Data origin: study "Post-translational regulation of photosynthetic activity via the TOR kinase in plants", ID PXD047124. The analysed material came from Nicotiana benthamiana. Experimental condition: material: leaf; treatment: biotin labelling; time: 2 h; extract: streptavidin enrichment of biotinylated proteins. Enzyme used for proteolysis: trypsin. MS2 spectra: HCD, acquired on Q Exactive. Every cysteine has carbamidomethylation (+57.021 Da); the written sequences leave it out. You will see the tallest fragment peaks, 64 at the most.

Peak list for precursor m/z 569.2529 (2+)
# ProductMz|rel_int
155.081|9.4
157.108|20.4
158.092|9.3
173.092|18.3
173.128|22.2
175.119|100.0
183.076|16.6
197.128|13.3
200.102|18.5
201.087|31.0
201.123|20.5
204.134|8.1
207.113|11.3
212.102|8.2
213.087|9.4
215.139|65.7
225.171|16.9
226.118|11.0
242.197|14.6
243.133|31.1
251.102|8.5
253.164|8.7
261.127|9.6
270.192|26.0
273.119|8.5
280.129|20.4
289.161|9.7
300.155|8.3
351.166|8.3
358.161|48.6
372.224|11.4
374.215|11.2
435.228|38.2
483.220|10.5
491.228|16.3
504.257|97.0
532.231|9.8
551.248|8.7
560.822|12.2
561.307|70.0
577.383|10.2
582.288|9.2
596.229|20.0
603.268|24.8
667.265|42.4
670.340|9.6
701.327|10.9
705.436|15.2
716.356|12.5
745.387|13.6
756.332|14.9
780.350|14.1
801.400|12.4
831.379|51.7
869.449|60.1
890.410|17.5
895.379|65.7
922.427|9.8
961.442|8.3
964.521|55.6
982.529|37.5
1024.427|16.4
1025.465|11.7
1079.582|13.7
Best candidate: LEDLACM(+15.99)NR
Assignment confidence: high, 99%
Elemental formula: C44H76N14O17S2
Monoisotopic mass: 1136.4954 Da
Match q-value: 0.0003
Neutral mass: 1136.491 Da
Annotation:
157.11 → y1-H2O
158.09 → y1-NH3
175.12 → y1
215.14 → a2
243.13 → b2
289.16 → y2
300.16 → int. DLA
358.16 → b3
532.23 → y4-CH4SO
596.23 → y4
603.27 → y5-CH4SO
667.27 → y5
716.36 → y6-CH4SO
780.35 → y6
831.38 → y7-CH4SO
895.38 → y7
1024.43 → y8
Further peaks fit a co-eluting peptide: RLPPIQSGDR/2 at m/z 569.82, with b2 270.19, b5 577.38, b6 705.44, y8 869.45, b9 964.52, y9 982.53